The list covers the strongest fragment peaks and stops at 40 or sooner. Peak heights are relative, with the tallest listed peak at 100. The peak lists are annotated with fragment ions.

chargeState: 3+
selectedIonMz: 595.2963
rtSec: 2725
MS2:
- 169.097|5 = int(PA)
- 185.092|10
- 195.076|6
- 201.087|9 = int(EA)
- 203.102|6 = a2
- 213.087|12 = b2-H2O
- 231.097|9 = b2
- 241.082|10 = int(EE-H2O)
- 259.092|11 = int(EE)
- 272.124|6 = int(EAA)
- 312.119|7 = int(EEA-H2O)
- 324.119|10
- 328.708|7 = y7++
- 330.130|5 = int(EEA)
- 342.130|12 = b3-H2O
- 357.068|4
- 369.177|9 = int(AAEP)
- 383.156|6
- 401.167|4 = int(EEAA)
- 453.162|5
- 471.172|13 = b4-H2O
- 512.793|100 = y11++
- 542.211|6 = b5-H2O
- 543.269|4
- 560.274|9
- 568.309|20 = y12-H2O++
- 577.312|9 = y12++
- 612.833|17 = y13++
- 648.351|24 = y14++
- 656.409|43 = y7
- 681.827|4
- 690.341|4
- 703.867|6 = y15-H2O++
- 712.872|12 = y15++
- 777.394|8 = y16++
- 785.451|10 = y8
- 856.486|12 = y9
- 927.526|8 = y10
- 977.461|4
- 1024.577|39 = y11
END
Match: ETEEAAEPAAEPGKGGLK - 0.99
Chemical formula: C75H122N20O30; Mass error: +2.0 ppm; Intensity explained: 87%; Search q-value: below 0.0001; Protein: UDP-N-acetylglucosamine pyrophosphorylase (WMQ36_16225, A0ABV1D7Z5); Protein positions: 226-243; Measured neutral mass: 1782.867 Da

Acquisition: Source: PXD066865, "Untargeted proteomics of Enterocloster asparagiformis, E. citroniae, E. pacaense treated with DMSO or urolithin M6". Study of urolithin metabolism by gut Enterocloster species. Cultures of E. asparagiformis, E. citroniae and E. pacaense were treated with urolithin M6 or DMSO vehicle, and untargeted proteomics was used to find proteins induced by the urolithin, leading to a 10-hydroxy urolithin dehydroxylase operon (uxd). Conditions of this sample: material: cell lysate; treatment: vehicle (DMSO); time: 4 h. Enzymatic digestion was performed using trypsin. The instrument in this experiment was Orbitrap Fusion.